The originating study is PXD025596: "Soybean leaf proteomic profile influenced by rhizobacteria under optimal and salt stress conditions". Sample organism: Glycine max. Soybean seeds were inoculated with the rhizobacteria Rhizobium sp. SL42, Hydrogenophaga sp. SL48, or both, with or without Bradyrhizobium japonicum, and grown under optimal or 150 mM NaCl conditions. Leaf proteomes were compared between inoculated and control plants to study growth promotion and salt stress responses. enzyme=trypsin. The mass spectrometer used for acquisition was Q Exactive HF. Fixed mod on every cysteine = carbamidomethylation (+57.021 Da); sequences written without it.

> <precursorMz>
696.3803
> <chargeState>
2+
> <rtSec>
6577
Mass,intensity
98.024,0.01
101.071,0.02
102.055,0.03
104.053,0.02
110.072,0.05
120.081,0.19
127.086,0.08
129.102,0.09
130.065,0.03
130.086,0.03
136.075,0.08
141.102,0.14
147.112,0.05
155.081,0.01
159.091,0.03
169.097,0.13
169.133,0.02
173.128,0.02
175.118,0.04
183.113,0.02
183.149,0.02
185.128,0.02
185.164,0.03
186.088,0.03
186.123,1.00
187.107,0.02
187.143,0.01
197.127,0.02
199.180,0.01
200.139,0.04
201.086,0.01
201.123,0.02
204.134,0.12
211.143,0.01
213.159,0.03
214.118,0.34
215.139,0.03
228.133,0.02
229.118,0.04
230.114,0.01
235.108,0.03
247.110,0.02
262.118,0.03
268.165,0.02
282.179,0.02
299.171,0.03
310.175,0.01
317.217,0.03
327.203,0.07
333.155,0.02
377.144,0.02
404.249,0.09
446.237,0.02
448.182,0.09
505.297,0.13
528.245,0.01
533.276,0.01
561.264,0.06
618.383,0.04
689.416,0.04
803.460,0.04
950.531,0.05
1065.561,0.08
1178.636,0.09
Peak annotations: 147.11 y1 +K, 204.13 y2 +G, 317.22 y3 +I, 404.25 y4 +S, 505.30 y5 +T, 618.38 y6 +I, 689.42 y7 +A, 803.46 y8 +N, 950.53 y9 +F, 1065.56 y10 +D, 533.28 y10++, 1178.64 y11 +L, 214.12 b2 +NV, 327.20 b3 +L, 129.10 y1-H2O, 130.09 y1-NH3, 187.11 y2-NH3, 310.18 b3-NH3, 186.12 a2, 173.13 SI-CO internal, 183.11 SI-H2O internal, 185.13 AI internal, 185.16 VL-CO internal, 186.09 NA internal, 187.14 IT-CO internal, 197.13 IT-H2O internal, 201.12 SI internal, 213.16 VL internal, 215.14 IT internal, 229.12 LD internal, 262.12 FN internal, 299.17 NAI internal, 333.16 FNA internal, 377.14 DFN internal, 446.24 FNAI internal, 448.18 DFNA internal, 120.08 imm(F)
Possible peptides:
1. NVLDFNAITSIGK (secure, 99%)
Modified residues: none; Theoretical neutral mass: 1390.7456 Da; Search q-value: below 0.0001; Protein: Seed linoleate 9S-lipoxygenase (LOX1.4, P24095); Position in protein: 21-33; Species: Glycine max; Precursor neutral mass: 1390.746 Da; Residues the ladder does not order: N1-V2